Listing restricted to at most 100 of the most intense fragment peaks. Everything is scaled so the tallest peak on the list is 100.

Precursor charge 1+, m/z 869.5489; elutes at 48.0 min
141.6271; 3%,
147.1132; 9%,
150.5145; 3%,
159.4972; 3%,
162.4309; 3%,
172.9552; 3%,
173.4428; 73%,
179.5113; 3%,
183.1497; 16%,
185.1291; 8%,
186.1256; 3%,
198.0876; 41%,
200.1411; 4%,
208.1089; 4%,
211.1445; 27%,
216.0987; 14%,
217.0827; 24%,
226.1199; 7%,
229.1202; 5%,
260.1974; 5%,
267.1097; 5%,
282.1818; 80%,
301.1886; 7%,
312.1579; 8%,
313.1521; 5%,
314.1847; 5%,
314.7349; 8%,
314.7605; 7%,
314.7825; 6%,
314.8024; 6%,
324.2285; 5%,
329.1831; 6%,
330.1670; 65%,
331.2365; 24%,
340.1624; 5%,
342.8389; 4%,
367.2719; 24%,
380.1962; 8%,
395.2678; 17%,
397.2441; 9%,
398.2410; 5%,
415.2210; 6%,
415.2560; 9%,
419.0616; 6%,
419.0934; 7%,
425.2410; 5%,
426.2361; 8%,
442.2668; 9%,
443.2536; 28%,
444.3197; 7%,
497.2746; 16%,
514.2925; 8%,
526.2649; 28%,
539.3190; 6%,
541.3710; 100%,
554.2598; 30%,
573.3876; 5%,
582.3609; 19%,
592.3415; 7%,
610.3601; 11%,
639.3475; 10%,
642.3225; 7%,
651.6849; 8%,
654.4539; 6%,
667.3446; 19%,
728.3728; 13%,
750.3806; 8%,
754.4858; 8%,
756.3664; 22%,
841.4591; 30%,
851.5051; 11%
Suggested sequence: GSALPLAIK (99%)
Mass error: +3.9 ppm
Matched intensity: 23%
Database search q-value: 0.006
Fragment ions: 147.1132 [y1], 216.0987 [b3], 260.1974 [y2], 301.1886 [a4], 329.1831 [b4], 331.2365 [y3], 398.2410 [a5], 426.2361 [b5], 444.3197 [y4], 539.3190 [b6], 541.3710 [y5], 582.3609 [a7], 592.3415 [b7-H2O], 610.3601 [b7], 654.4539 [y6]

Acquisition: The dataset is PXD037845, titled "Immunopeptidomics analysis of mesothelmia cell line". The sample analysed here came from Homo sapiens. The peptides were analyzed without enzymatic digestion. Instrument of acquisition: Orbitrap Fusion.